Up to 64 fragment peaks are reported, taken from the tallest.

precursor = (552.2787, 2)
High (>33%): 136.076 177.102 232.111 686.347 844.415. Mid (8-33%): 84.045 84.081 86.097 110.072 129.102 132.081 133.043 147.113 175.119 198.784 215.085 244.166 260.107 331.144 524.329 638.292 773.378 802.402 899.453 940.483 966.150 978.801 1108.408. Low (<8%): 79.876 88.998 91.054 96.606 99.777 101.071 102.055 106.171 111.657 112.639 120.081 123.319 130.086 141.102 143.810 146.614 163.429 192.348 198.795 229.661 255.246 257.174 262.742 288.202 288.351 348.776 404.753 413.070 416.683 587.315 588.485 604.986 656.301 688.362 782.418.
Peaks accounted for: 84.05 = immonium E-H2O, 86.10 = immonium L/I, 102.06 = immonium E, 110.07 = immonium H, 136.08 = immonium Y, 175.12 = y1, 288.20 = y2, 524.33 = y4, 782.42 = y6, 940.48 = y8
Assignment: YGTEEHVLR 98%
Elemental formula: C48H74N14O16
Theoretical neutral mass: 1102.5407 Da
Precursor mass error: +1.9 ppm
Bond coverage: 5 of 8
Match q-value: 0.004
Residues the ladder does not order: G2-T3, H6-V7

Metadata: The sample under study is from Schistosoma mansoni. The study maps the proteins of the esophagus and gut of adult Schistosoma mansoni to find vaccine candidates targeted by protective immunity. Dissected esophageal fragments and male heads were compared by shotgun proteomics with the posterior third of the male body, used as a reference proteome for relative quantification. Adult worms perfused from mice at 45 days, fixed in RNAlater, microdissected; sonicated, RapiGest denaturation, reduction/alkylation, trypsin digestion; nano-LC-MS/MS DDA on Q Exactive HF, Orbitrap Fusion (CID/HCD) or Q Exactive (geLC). Sample details: material: esophageal fragment; time: adult, 45 days after mouse infection. The proteins had been digested by trypsin.